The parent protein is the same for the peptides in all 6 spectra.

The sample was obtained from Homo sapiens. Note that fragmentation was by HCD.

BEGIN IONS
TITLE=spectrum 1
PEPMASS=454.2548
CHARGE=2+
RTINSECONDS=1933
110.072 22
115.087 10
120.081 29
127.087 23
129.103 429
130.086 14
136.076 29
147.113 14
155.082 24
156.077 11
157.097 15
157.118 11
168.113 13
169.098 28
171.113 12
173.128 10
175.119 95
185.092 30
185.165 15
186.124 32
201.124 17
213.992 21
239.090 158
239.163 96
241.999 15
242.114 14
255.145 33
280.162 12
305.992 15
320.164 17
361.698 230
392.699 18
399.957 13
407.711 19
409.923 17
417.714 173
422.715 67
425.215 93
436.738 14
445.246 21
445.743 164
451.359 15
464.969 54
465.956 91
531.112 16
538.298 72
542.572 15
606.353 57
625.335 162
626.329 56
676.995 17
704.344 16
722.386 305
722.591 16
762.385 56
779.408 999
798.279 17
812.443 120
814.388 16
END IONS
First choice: KGPSLSYR, high, 99%
Matched peaks: internal GP-CO at 127.087, immonium Y at 136.076, internal GP at 155.082, internal PS-CO at 157.097, b2-H2O at 168.113, b2-NH3 at 169.098, internal SL-CO at 173.128, y1 at 175.119, internal PS at 185.092, b2 at 186.124, internal SL at 201.124, internal GPS at 242.114, y6++ at 361.698, y3 at 425.215, precursor-H2O++ at 445.246, precursor-NH3++ at 445.743, y4 at 538.298, y5 at 625.335, y6 at 722.386, y7-NH3 at 762.385, y7 at 779.408

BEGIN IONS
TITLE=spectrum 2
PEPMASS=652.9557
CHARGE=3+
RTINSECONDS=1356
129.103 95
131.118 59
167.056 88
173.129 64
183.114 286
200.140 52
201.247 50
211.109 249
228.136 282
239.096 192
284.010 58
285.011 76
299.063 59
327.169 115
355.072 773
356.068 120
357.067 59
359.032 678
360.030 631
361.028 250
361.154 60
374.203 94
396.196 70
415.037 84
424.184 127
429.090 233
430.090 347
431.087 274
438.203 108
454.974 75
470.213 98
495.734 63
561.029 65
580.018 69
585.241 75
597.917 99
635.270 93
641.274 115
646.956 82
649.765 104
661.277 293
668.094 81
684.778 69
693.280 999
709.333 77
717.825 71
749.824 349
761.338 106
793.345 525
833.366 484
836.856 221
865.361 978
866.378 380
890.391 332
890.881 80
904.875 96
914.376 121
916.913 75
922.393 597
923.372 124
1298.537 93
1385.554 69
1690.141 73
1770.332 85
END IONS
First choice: LNGSSLSEDDTERDM[Oxidation]GSK, high, 99%
Matched peaks: y1-H2O at 129.103, a2 at 200.140, b2-NH3 at 211.109, b2 at 228.136, y4-CH4SO at 374.203, y4 at 438.203, y8++ at 470.213, y10++ at 585.241, precursor-H2O+++ at 646.956, y11++ at 649.765, y12-CH4SO++ at 661.277, y12++ at 693.280, y6 at 709.333, y13-CH4SO++ at 717.825, y13++ at 749.824, y14-CH4SO++ at 761.338, y14++ at 793.345, y16-CH4SO++ at 833.366, y15++ at 836.856, y16++ at 865.361, y17-CH4SO++ at 890.391, y17++ at 922.393, y11 at 1298.537, y12 at 1385.554

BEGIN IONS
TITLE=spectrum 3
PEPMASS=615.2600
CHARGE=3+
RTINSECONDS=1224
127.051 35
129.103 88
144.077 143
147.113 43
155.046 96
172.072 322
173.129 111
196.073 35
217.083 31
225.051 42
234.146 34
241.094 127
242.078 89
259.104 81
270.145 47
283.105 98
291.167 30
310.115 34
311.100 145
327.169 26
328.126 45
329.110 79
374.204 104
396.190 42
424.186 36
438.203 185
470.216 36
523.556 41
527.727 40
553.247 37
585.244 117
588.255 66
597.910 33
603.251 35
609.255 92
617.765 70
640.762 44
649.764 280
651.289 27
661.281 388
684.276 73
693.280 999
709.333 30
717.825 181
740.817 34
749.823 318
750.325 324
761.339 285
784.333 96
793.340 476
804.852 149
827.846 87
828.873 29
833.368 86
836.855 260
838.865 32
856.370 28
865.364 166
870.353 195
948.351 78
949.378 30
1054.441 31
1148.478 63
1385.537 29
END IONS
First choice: NGSSLSEDDTERDM[Oxidation]GSK, high, 99%
Matched peaks: y1-H2O at 129.103, a2 at 144.077, y1 at 147.113, b2-NH3 at 155.046, b2 at 172.072, internal SE at 217.083, y2 at 234.146, b3-H2O at 241.094, b3-NH3 at 242.078, b3 at 259.104, y3 at 291.167, b4-H2O at 328.126, b4-NH3 at 329.110, y4-CH4SO at 374.204, y4 at 438.203, y8++ at 470.216, y9++ at 527.727, y10-CH4SO++ at 553.247, y10++ at 585.244, precursor-H2O+++ at 609.255, y11-CH4SO++ at 617.765, y11-H2O++ at 640.762, y11++ at 649.764, y12-CH4SO++ at 661.281, y12-H2O++ at 684.276, y12++ at 693.280, y6 at 709.333, y13-CH4SO++ at 717.825, y13-H2O++ at 740.817, y13++ at 749.823, y13++ isotope at 750.325, y14-CH4SO++ at 761.339, y14-H2O++ at 784.333, y14++ at 793.340, y15-CH4SO++ at 804.852, y15-H2O++ at 827.846, y16-CH4SO++ at 833.368, y15++ at 836.855, y16++ at 865.364, y9 at 1054.441

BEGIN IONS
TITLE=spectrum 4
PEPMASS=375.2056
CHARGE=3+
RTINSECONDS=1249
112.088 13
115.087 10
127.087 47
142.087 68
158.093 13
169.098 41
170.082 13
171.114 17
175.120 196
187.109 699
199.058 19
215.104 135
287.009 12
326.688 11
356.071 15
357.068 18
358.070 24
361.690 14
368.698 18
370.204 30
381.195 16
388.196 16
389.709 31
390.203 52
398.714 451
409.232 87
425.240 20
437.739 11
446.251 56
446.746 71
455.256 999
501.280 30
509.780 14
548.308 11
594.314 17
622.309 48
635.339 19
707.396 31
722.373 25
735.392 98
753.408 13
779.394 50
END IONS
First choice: DVLGSSRPHR, high, 99%
Matched peaks: immonium R-NH3 at 112.088, y1-NH3 at 158.093, internal LG at 171.114, y1 at 175.120, a2 at 187.109, b2 at 215.104, y5++ at 326.688, y6-NH3++ at 361.690, y6++ at 370.204, internal GSSR at 388.196, y7-H2O++ at 389.709, y7-NH3++ at 390.203, y7++ at 398.714, y3 at 409.232, y8-H2O++ at 446.251, y8-NH3++ at 446.746, y8++ at 455.256, y4-NH3 at 548.308, y5-NH3 at 635.339, y6-NH3 at 722.373, y7-NH3 at 779.394

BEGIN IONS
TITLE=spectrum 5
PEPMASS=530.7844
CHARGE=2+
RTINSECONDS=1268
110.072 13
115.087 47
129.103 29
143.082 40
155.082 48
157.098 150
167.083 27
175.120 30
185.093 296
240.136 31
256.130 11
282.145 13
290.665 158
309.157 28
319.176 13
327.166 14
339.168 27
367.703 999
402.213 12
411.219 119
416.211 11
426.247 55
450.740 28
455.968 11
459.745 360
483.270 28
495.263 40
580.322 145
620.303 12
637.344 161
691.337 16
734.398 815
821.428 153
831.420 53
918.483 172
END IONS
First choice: AAPSPGPGPGPR, high, 99%
Matched peaks: a2 at 115.087, b2 at 143.082, internal PG at 155.082, internal PS-CO at 157.098, internal PS-H2O at 167.083, y1 at 175.120, internal PS at 185.093, b3 at 240.136, internal APS at 256.130, internal PSP at 282.145, y6++ at 290.665, b4-H2O at 309.157, y7++ at 319.176, b4 at 327.166, internal PSPG at 339.168, y8++ at 367.703, y9-H2O++ at 402.213, y9++ at 411.219, y4 at 426.247, y10-H2O++ at 450.740, y10++ at 459.745, y5 at 483.270, y11++ at 495.263, y6 at 580.322, y7 at 637.344, y8 at 734.398, y9 at 821.428, y10 at 918.483

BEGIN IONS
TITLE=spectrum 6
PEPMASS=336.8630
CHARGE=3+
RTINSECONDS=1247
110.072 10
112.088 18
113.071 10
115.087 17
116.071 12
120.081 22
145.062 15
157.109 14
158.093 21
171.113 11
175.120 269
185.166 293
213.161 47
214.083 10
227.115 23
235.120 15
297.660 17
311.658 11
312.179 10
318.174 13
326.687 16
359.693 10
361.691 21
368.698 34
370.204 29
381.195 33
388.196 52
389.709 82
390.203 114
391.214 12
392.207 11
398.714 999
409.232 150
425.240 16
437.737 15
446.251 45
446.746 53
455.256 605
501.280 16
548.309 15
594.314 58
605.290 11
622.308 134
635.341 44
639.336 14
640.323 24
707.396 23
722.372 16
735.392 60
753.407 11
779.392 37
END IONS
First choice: VLGSSRPHR, high, 99%
Matched peaks: immonium H at 110.072, immonium R-NH3 at 112.088, internal GS at 145.062, y1-H2O at 157.109, y1-NH3 at 158.093, internal LG at 171.113, y1 at 175.120, a2 at 185.166, b2 at 213.161, internal PH at 235.120, y2 at 312.179, y5-NH3++ at 318.174, y5++ at 326.687, y6-NH3++ at 361.691, y6++ at 370.204, internal GSSR at 388.196, y7-H2O++ at 389.709, y7-NH3++ at 390.203, y3-NH3 at 392.207, y7++ at 398.714, y3 at 409.232, y8-H2O++ at 446.251, y8-NH3++ at 446.746, y8++ at 455.256, y4-NH3 at 548.309, y5-NH3 at 635.341, y6-NH3 at 722.372, y7-NH3 at 779.392

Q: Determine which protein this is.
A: PWWP domain-containing DNA repair factor 3A (PWWP3A, Q2TAK8).

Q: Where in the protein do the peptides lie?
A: DVLGSSRPHR (142-151), VLGSSRPHR (143-151), LNGSSLSEDDTERDMGSK (229-246), NGSSLSEDDTERDMGSK (230-246), AAPSPGPGPGPR (323-334), KGPSLSYR (685-692).

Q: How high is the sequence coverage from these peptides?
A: Of the 710 residues in the protein, the peptides cover 48, or 7%.